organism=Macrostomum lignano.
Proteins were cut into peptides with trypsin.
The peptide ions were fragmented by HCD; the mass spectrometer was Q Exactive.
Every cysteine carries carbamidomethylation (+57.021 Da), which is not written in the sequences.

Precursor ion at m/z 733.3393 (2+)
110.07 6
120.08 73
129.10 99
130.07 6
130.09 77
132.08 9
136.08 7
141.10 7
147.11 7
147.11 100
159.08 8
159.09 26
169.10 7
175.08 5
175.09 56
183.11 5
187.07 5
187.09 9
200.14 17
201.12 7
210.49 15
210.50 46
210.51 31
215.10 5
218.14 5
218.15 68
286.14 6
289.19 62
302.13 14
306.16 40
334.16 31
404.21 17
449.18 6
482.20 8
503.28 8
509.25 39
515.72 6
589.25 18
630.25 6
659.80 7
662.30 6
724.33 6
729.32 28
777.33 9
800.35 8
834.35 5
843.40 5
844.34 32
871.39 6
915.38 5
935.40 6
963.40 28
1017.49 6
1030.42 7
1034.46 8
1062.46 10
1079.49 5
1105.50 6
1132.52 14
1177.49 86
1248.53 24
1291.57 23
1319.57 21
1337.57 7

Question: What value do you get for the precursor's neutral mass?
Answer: 1464.664 Da, i.e. (m/z − 1.00728) × 2.

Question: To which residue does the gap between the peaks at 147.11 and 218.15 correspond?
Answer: Peak-to-peak difference 71.04; matches alanine (A), residue mass 71.04.

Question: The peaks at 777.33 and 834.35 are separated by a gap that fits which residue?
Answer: The observed gap, 57.02, agrees with the residue mass of glycine (G), 57.02.

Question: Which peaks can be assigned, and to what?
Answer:
mz,ion
147.11,y1 +K
218.15,y2 +A
289.19,y3 +A
404.21,y4 +D
503.28,y5 +V
1017.49,y10
509.25,y10²⁺
1132.52,y11 +D
659.80,y12²⁺ +W
334.16,b2 +FW
449.18,b3 +D
662.30,b5 +GR
777.33,b6 +D
834.35,b7 +G
963.40,b8 +E
482.20,b8²⁺
1062.46,b9 +V
1177.49,b10 +D
589.25,b10²⁺
1248.53,b11 +A
1319.57,b12 +A
129.10,y1-H2O
130.09,y1-NH3
200.14,y2-H2O
201.12,y2-NH3
306.16,a2
935.40,a8
1291.57,a12
724.33,p-H2O²⁺
159.08,internal-GE-CO
187.07,internal-GE
215.10,internal-VD
286.14,internal-GEV
120.08,immonium F
159.09,immonium W

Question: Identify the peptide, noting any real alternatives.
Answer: FWDGRDGEVDAAK 99%